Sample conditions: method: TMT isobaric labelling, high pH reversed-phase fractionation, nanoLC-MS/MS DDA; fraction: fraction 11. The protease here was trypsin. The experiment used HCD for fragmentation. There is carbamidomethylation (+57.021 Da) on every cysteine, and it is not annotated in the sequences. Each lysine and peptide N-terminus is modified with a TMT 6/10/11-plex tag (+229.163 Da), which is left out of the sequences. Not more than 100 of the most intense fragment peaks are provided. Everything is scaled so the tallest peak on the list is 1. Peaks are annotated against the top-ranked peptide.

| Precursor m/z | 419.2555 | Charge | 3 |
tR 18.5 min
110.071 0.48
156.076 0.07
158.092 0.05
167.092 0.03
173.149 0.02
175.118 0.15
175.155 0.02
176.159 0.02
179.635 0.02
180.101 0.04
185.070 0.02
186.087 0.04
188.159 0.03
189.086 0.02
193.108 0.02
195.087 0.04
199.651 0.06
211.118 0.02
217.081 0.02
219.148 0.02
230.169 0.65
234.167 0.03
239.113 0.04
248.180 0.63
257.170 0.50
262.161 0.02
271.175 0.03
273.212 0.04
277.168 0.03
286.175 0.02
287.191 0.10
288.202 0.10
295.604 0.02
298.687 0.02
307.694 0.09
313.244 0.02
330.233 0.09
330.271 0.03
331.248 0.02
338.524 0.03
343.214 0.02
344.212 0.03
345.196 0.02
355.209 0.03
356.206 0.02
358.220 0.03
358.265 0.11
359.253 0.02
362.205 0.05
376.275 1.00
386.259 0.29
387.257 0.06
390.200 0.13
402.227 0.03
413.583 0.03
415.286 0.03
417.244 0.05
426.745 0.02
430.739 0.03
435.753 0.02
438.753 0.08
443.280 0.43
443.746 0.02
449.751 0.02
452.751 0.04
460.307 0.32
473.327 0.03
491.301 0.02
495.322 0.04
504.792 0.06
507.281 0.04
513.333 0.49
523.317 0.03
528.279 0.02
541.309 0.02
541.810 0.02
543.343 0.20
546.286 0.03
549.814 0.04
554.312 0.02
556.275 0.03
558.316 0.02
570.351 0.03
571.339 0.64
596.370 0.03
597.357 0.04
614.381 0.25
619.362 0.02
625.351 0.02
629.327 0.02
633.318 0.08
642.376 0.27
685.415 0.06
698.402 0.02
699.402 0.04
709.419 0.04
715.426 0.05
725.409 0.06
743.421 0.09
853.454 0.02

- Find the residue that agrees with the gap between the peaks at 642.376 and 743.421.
  The separation is 101.045, consistent with threonine (T) at residue mass 101.048.

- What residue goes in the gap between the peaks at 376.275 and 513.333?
  A difference of 137.058 is observed; it matches histidine (H), residue mass 137.059.

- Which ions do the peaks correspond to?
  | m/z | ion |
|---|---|
| 376.275 | y1 +K |
| 513.333 | y2 +H |
| 257.170 | y2++ |
| 614.381 | y3 +T |
| 307.694 | y3++ |
| 685.415 | y4 +A |
| 343.214 | y4++ |
| 435.753 | y6++ +GQ |
| 287.191 | b1 +G |
| 386.259 | b2 +V |
| 443.280 | b3 +G |
| 571.339 | b4 +Q |
| 642.376 | b5 +A |
| 743.421 | b6 +T |
| 495.322 | y2-H2O |
| 596.370 | y3-H2O |
| 597.357 | y3-NH3 |
| 298.687 | y3-H2O++ |
| 426.745 | y6-H2O++ |
| 554.312 | b4-NH3 |
| 625.351 | b5-NH3 |
| 725.409 | b6-H2O |
| 358.265 | a2 |
| 415.286 | a3 |
| 543.343 | a4 |
| 715.426 | a6 |
| 413.583 | precursor-NH3+++ |
| 158.092 | GQ-CO internal |
| 186.087 | GQ internal |
| 211.118 | TH-CO internal |
| 239.113 | TH internal |
| 110.071 | H immonium |
| 230.169 | tag ion |

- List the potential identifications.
  1. GVGQATHK: very high

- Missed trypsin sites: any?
  Zero missed sites.